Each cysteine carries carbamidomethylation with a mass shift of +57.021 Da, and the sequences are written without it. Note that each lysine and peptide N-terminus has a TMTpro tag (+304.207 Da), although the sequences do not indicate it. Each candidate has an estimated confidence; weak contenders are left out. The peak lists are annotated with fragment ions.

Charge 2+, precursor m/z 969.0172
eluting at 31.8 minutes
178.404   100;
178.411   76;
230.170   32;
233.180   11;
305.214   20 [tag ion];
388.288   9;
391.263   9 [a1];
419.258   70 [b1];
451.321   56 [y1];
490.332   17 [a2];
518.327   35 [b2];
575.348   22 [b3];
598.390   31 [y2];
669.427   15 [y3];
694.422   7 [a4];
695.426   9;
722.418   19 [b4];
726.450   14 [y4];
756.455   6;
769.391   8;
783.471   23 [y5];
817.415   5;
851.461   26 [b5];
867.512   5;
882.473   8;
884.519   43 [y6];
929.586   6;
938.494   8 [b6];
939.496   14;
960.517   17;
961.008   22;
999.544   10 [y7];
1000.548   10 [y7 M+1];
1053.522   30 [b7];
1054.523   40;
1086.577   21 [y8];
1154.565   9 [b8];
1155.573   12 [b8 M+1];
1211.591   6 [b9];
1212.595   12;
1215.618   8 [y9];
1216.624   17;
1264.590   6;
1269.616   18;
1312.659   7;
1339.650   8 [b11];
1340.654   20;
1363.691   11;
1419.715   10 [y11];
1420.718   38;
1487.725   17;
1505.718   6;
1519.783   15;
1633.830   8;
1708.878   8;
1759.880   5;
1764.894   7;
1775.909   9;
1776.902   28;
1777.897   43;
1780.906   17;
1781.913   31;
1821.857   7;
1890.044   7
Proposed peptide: NVGFESDTGGAFK
Probability: 99%
Runners-up: none in contention
Chemical formula: C74[13C]14H135N17[15N]4O27
Calculated mass: 1936.0187 Da
Mass error: +0.6 ppm
Share of listed intensity explained: 43%
Source protein: Nuclear pore complex protein Nup50 (NUP50, Q9UKX7)
Residues: 47-59
Neutral mass: 1936.020 Da
Residues whose order the peaks leave open: none

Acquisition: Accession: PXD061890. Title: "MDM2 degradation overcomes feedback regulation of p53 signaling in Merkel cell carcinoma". Origin (species): Homo sapiens. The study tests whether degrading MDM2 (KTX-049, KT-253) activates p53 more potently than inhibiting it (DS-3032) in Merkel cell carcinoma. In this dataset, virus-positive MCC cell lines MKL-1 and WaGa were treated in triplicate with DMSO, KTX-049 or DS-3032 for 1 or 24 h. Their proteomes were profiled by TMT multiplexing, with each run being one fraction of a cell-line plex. Protease: trypsin. The instrument was Orbitrap Fusion Lumos, and the fragmentation method was HCD.